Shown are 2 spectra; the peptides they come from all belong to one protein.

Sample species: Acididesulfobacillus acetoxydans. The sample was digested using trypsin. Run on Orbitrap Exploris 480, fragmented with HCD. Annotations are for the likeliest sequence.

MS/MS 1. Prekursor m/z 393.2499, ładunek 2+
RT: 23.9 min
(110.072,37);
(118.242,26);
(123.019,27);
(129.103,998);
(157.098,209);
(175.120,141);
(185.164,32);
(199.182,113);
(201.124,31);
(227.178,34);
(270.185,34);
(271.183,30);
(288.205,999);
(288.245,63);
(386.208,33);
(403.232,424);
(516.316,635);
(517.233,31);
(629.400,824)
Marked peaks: {"175.120": "y1 +R", "288.205": "y2 +L", "403.232": "y3 +D", "516.316": "y4 +L", "629.400": "y5 +I", "157.098": "b2 +GV", "270.185": "b3 +I", "386.208": "y3-17", "129.103": "a2", "199.182": "int(IL-28)", "227.178": "int(IL)"}
First choice: GVILDLR (confident)

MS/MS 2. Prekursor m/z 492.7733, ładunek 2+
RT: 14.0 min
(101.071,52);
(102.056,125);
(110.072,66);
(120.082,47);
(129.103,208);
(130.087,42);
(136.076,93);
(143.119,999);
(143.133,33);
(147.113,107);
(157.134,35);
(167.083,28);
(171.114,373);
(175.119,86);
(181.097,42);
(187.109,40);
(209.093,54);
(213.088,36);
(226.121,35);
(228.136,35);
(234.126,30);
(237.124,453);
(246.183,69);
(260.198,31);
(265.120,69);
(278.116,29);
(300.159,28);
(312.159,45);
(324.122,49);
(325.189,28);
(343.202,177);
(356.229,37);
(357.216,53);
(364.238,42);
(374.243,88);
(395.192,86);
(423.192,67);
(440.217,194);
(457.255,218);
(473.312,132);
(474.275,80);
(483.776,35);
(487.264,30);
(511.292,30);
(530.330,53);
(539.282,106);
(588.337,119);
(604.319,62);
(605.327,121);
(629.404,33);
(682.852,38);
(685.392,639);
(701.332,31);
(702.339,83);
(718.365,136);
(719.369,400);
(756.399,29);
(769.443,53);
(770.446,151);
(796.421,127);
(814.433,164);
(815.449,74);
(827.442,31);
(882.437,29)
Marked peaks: {"147.113": "y1 +K", "246.183": "y2 +V", "374.243": "y3 +Q", "473.312": "y4 +V", "588.337": "y5 +D", "685.392": "y6 +P", "343.202": "y6(2+)", "814.433": "y7 +E", "171.114": "b2 +GI", "300.159": "b3 +E", "129.103": "y1-18", "130.087": "y1-17", "356.229": "y3-18", "357.216": "y3-17", "796.421": "y7-18", "143.119": "a2", "483.776": "prec-18(2+)", "213.088": "int(PD)", "228.136": "int(VQ)", "312.159": "int(PDV)", "440.217": "int(PDVQ)", "539.282": "int(PDVQV)", "101.071": "immonium Q", "102.056": "immonium E"}
First choice: GIEPDVQVK (confident)

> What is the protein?
C-terminal-processing peptidase S41A (DEACI_0327, A0A8S0X320).

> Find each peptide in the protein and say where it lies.
GVILDLR (231-237), GIEPDVQVK (353-361).

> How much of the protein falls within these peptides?
Coverage = 16/394 residues = 4%.